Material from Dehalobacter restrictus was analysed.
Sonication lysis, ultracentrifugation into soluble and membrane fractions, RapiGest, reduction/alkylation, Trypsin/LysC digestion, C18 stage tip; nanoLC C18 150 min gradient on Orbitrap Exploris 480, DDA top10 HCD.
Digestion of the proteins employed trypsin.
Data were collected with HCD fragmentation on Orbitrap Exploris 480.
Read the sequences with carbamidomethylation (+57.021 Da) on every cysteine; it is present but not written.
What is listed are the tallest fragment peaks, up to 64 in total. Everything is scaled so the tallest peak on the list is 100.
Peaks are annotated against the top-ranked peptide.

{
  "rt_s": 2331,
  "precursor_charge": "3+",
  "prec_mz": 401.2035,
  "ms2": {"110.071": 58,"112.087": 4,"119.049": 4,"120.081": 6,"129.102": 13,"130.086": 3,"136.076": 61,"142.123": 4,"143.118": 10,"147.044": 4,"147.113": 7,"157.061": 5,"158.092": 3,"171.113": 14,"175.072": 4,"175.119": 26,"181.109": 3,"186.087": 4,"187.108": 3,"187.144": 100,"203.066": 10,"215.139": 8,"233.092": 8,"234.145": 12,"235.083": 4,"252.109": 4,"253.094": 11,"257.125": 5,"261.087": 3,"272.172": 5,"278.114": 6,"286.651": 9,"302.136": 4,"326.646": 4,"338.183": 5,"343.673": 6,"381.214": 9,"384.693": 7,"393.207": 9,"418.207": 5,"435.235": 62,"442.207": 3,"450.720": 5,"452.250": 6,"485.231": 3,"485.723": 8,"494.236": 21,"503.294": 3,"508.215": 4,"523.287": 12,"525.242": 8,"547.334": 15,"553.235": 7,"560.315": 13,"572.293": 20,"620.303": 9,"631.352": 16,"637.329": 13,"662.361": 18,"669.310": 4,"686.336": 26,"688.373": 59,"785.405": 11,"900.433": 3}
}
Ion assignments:
| m/z | ion |
|---|---|
| 110.071 | imm. H |
| 112.087 | imm. R-NH3 |
| 136.076 | imm. Y |
| 158.092 | y1-NH3 |
| 175.072 | int SD-CO |
| 175.119 | y1 |
| 187.144 | a2 |
| 203.066 | int SD |
| 215.139 | b2 |
| 252.109 | int NH |
| 286.651 | y4^2 |
| 302.136 | int SDV |
| 338.183 | y2 |
| 343.673 | y5^2 |
| 384.693 | y6-NH3^2 |
| 393.207 | y6^2 |
| 418.207 | y3-NH3 |
| 435.235 | y3 |
| 442.207 | y7-NH3^2 |
| 450.720 | y7^2 |
| 485.231 | y8-H2O^2 |
| 485.723 | y8-NH3^2 |
| 494.236 | y8^2 |
| 572.293 | y4 |
| 669.310 | y5-NH3 |
| 686.336 | y5 |
| 785.405 | y6 |
| 900.433 | y7 |
Rank 1: TLSDVNHPYR
Certainty: 99%
Formula: C52H80N16O17
Monoisotopic mass: 1200.5887 Da
Explained intensity: 60%
Protein match: Restriction endonuclease (GQ588_03695, A0A857DEX7)
Residues: 109-118
Species: Dehalobacter restrictus
Order taken from the database: T1-L2